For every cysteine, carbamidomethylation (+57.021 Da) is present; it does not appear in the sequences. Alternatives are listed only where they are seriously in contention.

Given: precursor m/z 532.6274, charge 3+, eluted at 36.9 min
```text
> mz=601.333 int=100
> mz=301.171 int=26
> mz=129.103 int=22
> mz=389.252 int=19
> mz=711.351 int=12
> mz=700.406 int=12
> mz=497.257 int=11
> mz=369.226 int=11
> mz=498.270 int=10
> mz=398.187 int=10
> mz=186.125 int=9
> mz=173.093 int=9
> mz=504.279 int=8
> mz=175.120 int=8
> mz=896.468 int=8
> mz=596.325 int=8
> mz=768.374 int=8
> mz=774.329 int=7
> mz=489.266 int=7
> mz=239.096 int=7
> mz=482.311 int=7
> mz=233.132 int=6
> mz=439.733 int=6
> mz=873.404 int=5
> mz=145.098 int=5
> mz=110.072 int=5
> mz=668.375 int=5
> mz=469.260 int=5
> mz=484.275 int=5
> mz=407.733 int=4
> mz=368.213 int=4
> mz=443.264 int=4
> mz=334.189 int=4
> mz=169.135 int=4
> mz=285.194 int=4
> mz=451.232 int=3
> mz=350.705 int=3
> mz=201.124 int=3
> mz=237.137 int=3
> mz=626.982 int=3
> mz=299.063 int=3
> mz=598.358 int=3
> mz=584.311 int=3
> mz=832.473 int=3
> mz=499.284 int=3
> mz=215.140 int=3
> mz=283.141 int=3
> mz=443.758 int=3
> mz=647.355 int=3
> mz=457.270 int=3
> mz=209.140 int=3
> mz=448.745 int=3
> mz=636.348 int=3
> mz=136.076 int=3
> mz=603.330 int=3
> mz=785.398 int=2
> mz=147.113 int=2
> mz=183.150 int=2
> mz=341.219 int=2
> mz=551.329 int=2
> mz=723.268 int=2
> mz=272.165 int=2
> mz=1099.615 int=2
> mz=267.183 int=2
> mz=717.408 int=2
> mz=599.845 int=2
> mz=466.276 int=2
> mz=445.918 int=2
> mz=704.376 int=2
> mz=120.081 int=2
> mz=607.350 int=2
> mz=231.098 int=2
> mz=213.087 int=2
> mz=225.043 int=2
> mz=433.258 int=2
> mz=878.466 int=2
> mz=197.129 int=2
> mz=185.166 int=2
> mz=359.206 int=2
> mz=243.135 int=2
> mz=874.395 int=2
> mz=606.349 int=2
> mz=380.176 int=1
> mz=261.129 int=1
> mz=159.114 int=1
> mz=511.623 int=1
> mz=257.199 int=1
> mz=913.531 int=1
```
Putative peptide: M(ox)LHVVDGKVPDTLR
Est. probability: 99%
Runners-up: none
Monoisotopic mass: 1594.8501 Da | Protein match: Ubiquitin carboxyl-terminal hydrolase 32 (USP32, Q8NFA0) | Position in protein: 119-132 | Precursor neutral mass: 1594.860 Da | Stretches of unproven order: M1-L2, T12-L13
Identified fragments:
  110.07 imm(H)
  175.12 y1
  186.13 y3-H2O²⁺
  197.13 b2-CH4SO
  209.14 HV-CO internal
  213.09 PD internal
  215.14 TL internal
  233.13 a2
  237.14 HV internal
  261.13 b2
  285.19 GKV internal
  301.17 y5²⁺
  334.19 b3-CH4SO
  350.71 y6²⁺
  380.18 b3-H2O
  389.25 y3
  398.19 b3
  433.26 b4-CH4SO
  439.73 b8-H2O²⁺
  443.26 y8²⁺
  445.92 y12³⁺
  451.23 HVVD internal
  469.26 a4
  489.27 b9-H2O²⁺
  497.26 b4
  498.27 b9²⁺
  504.28 y4
  584.31 y5-NH3
  596.33 b5
  599.85 y11²⁺
  601.33 y5
  647.36 b6-CH4SO
  668.38 y12²⁺
  700.41 y6
  704.38 b7-CH4SO
  711.35 b6
  768.37 b7
  832.47 b8-CH4SO
  878.47 b8-H2O
  896.47 b8
  1099.62 y10

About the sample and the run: In terms of species, the sample is from Homo sapiens. The sample was digested using trypsin. The method of fragmentation was HCD.